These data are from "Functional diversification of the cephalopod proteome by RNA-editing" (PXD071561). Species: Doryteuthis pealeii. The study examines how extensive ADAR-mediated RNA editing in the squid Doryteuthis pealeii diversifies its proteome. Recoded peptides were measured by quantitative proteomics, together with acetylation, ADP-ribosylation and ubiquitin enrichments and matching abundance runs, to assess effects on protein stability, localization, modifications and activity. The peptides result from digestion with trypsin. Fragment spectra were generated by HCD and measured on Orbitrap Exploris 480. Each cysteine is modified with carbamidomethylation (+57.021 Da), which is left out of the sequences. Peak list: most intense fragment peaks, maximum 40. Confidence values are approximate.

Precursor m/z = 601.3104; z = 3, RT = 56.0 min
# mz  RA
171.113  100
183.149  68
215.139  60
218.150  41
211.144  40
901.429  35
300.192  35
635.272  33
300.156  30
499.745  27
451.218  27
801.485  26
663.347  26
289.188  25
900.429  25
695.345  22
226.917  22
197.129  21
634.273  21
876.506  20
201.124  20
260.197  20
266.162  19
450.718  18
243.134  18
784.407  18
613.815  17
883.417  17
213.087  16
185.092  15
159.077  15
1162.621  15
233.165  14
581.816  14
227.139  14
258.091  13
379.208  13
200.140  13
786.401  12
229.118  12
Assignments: 218.15 is y2 | 289.19 is y3 | 613.82 is y11++ | 695.35 is y12++ | 171.11 is b2 | 300.16 is b3 | 200.14 is y2-H2O | 201.12 is y2-NH3 | 1162.62 is y11-CH4SO | 581.82 is y11-CH4SO++ | 663.35 is y12-CH4SO++
Top candidate: AVEIYTDM[Oxidation]GRFTIAAK
Confidence in the match: fairly confident
Alternatives: nothing close
Mods: oxidation on M8
Formula: C80H128N20O25S
Monoisotopic mass: 1800.9080 Da
Explained intensity: 32%
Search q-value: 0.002
Measured neutral mass: 1800.909 Da
Order not fixed by the main ion series: A1-V2, T6-I13, A15-K16